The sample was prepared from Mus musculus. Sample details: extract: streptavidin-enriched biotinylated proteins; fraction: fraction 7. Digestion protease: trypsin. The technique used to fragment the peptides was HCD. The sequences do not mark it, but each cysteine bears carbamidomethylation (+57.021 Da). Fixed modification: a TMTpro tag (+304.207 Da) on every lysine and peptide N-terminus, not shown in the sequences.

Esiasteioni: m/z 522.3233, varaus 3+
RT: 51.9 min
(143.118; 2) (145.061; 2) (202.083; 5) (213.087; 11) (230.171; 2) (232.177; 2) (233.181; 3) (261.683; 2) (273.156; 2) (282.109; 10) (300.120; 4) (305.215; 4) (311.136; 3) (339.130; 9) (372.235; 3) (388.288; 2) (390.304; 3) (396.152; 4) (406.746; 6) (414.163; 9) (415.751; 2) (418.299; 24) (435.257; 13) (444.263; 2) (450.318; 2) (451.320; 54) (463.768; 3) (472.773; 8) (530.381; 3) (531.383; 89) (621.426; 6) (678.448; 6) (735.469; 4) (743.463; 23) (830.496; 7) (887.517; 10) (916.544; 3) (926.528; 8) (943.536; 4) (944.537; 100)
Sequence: ILPDSGGVAK (0.99)
Mods: only the fixed ones; Chemical formula: C58[13C]14H123N13[15N]4O20; Calculated monoisotopic mass: 1563.9481 Da; Error: -0.0 ppm; Bonds covered: 8 of 9; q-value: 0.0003; Protein match: CCR4-NOT transcription complex subunit 1 (Cnot1, Q6ZQ08); Residues: 239-248; Taxon: Mus musculus; Order not shown by the fragments: P3-D4
Interpreted peaks: 145.061 SG internal, 202.083 SGG internal, 213.087 PD internal, 261.683 y2++, 282.109 PDS-H2O internal, 300.120 PDS internal, 305.215 intact tag, 390.304 a1, 414.163 PDSGG internal, 418.299 b1, 451.320 y1, 531.383 b2, 621.426 y3, 678.448 y4, 735.469 y5, 743.463 b4, 830.496 b5, 887.517 b6, 916.544 a7, 926.528 b7-H2O, 944.537 b7